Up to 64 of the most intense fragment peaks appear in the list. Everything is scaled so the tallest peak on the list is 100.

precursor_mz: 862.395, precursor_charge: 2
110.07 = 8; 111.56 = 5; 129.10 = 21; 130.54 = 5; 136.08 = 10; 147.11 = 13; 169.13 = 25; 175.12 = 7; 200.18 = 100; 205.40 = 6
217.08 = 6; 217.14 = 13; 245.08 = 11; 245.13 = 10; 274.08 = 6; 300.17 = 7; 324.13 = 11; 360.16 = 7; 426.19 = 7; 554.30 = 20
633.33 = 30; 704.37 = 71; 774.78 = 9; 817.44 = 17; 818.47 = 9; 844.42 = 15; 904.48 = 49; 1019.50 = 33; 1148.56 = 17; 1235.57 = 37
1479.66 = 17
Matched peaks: y8 at 704.37, y10 at 904.48, y13 at 1235.57, y11 at 1019.50, y7 at 633.33, y15 at 1479.66, y9 at 817.44, y12 at 1148.56, a2 at 217.14, internal DE at 245.08, b2 at 245.13, b3 at 360.16, y1 at 175.12, internal ES at 217.08
Peptide: LMDESEDSIAGSAAATR - 0.99
Modified residues: none; Elemental formula: C68H114N20O30S; Calculated monoisotopic mass: 1722.7730 Da; Matched intensity: 54%; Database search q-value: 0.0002

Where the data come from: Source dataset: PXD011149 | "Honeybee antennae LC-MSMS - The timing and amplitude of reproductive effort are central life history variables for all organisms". The sample material stems from Apis mellifera. Protease for the digest: trypsin. The experiment used Q Exactive as its mass spectrometer.